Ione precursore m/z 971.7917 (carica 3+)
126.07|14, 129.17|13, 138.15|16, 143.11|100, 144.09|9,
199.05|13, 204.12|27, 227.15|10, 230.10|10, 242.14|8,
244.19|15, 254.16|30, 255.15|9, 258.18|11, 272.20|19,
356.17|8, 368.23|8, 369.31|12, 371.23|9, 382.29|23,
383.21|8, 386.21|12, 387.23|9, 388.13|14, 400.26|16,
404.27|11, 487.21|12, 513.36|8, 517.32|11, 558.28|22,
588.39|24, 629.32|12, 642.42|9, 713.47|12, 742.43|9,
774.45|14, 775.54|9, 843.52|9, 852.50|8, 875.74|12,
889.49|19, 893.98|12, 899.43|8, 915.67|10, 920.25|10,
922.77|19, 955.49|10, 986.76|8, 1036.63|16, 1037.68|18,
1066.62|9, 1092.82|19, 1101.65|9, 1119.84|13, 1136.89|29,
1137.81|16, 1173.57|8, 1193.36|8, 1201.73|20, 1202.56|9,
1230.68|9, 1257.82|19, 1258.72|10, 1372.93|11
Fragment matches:
129.17  y1-H2O
143.11  a1
244.19  a2
254.16  b2-H2O
258.18  y2-H2O
272.20  b2
382.29  b3-H2O
386.21  y3-H2O
400.26  b3
404.27  y3
513.36  b4
517.32  y4
588.39  y5
642.42  b5
713.47  b6
774.45  y7
775.54  y7 isotope
889.49  y8
922.77  y16^2
986.76  y17^2
1036.63  y9
1136.89  y20^2
1173.57  y10
1230.68  y11
1257.82  y22^2
Assignment: [+57.0215]-ITQLEAQTQHFAEEGHFDADALQEK (prob. 70%); else anything else (prob. 30%)
Observed mass: 2912.353 Da

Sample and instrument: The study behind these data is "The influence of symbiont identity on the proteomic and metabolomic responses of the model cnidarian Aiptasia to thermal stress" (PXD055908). Origin (species): Exaiptasia diaphana. Sample details: material: host tissue fraction (symbionts removed). enzyme=trypsin. Instrument = Orbitrap Fusion Lumos; fragmentation = HCD. The fragment scans are low resolution (about ±0.5 m/z).